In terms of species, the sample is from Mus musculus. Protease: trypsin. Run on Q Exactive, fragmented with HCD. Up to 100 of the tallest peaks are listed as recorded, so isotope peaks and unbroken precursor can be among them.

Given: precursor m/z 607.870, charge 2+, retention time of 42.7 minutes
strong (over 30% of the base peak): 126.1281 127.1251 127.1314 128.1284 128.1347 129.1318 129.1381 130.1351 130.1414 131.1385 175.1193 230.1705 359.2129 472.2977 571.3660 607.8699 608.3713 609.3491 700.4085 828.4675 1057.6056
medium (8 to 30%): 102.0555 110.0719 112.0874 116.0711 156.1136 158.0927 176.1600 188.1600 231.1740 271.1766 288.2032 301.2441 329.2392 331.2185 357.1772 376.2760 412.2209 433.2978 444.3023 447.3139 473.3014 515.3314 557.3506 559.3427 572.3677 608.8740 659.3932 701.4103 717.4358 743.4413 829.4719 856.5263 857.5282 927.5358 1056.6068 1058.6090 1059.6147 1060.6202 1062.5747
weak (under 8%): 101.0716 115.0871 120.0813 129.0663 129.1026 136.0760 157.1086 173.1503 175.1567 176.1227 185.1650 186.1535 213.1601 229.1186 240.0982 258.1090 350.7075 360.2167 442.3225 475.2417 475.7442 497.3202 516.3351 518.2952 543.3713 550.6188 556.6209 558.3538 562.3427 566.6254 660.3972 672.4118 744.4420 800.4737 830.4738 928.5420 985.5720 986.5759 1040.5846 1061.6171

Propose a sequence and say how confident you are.
[+229.1629]-EIVEQVIR (high, 99%)

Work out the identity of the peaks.
Q immonium at 101.0716; E immonium at 102.0555; R-NH3 immonium at 112.0874; reporter ion at 126.1281; reporter ion at 127.1251; reporter ion at 127.1314; reporter ion at 128.1284; reporter ion at 128.1347; reporter ion at 129.1318; reporter ion at 129.1381; reporter ion at 130.1351; reporter ion at 130.1414; reporter ion at 131.1385; y1-H2O+ at 157.1086; y1-NH3+ at 158.0927; y1+ at 175.1193; y1+ M+1 at 176.1227; IV-CO internal at 185.1650; IV internal at 213.1601; VE internal at 229.1186; cleaved tag at 230.1705; cleaved tag M+1 at 231.1740; EQ-H2O internal at 240.0982; EQ internal at 258.1090; y2-NH3+ at 271.1766; y2+ at 288.2032; a1+ at 331.2185; VEQ internal at 357.1772; b1+ at 359.2129; b1+ M+1 at 360.2167; a2+ at 444.3023; b2+ at 472.2977; b2+ M+1 at 473.3014; y4-H2O+ at 497.3202; y4+ at 515.3314; y4+ M+1 at 516.3351; a3+ at 543.3713; b3+ at 571.3660; b3+ M+1 at 572.3677; p++ at 607.8699; p++ M+1 at 608.3713; p++ M+2 at 608.8740; a4+ at 672.4118; b4+ at 700.4085; b4+ M+1 at 701.4103; y6+ at 743.4413; y6+ M+1 at 744.4420; a5+ at 800.4737; b5+ at 828.4675; b5+ M+1 at 829.4719; b5+ M+2 at 830.4738; y7+ at 856.5263; y7+ M+1 at 857.5282; b6+ at 927.5358; b6+ M+1 at 928.5420

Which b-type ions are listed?
b1, b2, b3, b4, b5 and b6.